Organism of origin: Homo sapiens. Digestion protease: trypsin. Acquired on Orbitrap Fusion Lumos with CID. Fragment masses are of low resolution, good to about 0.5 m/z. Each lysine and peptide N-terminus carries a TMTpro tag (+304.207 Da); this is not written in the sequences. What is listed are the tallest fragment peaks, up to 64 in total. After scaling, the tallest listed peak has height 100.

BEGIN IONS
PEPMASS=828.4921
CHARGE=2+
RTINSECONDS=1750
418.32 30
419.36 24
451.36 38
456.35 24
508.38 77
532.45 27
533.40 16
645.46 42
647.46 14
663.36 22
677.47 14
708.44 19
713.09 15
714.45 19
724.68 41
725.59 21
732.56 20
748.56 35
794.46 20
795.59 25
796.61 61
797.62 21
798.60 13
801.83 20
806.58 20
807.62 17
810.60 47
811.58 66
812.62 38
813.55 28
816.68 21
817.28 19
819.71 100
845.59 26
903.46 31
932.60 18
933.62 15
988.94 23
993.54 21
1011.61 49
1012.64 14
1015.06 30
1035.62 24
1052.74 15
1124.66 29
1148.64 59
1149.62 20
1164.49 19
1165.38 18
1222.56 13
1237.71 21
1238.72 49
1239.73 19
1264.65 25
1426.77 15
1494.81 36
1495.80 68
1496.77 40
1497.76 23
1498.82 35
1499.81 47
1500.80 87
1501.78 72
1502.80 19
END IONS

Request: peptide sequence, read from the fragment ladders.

With m/z 828.4921 and charge 2+, the precursor has a neutral mass of 1654.970 Da.

Here is the y series, read from the C-terminus and starting from water plus a proton (19.018):
y1 451.36: +432.34 = K(+304.21)
y2 508.38: +57.02 = G
y 811.58: +303.20 = possibly F + R, or M(+15.99) + R
y 1011.61: +200.03 = possibly A + E, or C + P, or L/I + S, or T + V
y 1124.66: +113.05 = L/I
y 1237.71: +113.05 = L/I
The gap from the last y ion to the whole peptide (MH+) is 418.27, which corresponds to N with the terminal +304.21

b series, read from the N-terminus, starting from a proton (1.007):
b2 532.45: +531.44 = possibly A + R, or L/I + N, or Q + V, after taking off the terminal +304.21
b3 645.46: +113.01 = L/I
b4 732.56: +87.10 = S
b5 845.59: +113.03 = L/I
b6 932.60: +87.01 = S
b8 1148.64: +216.04 = possibly C + L/I, or D + T, or E + S
What remains between the final b ion and the whole peptide (MH+, less water)? 489.33 = possibly G + K(+304.21)

Reading, N- to C-terminus: NLLSLS<216.04>GK (unresolved stretches are given as masses). Mass does not tell L from I, so L stands for either.

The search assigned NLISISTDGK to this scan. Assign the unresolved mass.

TD weighs 216.075, for the gap of 216.04.
Total: 1654.975 Da calculated, 1654.970 Da from the precursor.

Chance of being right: 99%
Interpreted peaks: y1 at 451.36, y2 at 508.38, b2 at 532.45, b3 at 645.46, b4-H2O at 714.45, b4 at 732.56, y5-NH3 at 794.46, y5 at 811.58, y5 M+1 at 812.62, parent-H2O 2+ at 819.71, b5 at 845.59, b6 at 932.60, y7-H2O at 993.54, y7 at 1011.61, y7 M+1 at 1012.64, y8 at 1124.66, b8 at 1148.64, b8 M+1 at 1149.62, y9 at 1237.71